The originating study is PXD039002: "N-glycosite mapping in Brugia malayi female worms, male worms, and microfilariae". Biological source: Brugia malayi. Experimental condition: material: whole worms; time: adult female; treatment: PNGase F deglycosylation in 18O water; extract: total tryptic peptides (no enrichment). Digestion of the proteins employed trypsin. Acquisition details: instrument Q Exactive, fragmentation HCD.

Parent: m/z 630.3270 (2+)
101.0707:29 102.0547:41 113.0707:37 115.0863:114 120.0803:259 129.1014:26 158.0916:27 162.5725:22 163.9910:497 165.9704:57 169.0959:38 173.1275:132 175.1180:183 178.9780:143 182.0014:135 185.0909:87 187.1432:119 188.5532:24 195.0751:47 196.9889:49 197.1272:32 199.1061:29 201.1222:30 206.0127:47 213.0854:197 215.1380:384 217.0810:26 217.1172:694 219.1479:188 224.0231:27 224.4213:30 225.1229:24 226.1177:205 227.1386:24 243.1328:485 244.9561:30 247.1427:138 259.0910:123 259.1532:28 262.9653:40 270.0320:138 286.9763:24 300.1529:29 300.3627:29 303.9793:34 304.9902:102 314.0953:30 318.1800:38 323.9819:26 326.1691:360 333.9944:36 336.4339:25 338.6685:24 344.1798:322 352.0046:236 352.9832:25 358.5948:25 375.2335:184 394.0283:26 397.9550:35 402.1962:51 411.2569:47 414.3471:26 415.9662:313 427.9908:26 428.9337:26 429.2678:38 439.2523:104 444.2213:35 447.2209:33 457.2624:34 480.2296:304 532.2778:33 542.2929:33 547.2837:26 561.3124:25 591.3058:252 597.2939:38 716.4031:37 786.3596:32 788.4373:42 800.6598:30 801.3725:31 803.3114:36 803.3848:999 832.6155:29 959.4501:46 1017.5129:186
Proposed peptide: LETIPDTDSLR, very strong, 99%
Monoisotopic mass: 1258.6405 Da; Precursor error: -0.8 ppm; Share of listed intensity explained: 39%; Backbone bonds with an ion: 6 of 10; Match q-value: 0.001; Precursor neutral mass: 1258.639 Da; Stretches of unproven order: L1-E2, P5-D6, T7-D8, S9-L10
What each peak is:
mz,ion
102.0547,imm E
158.0916,y_1-NH3
175.1180,y_1
215.1380,a_2
225.1229,b_2-H2O
243.1328,b_2
326.1691,b_3-H2O
344.1798,b_3
375.2335,y_3
402.1962,y_7++
429.2678,a_4
439.2523,b_4-H2O
457.2624,b_4
591.3058,y_5
786.3596,y_7-NH3
803.3848,y_7
1017.5129,y_9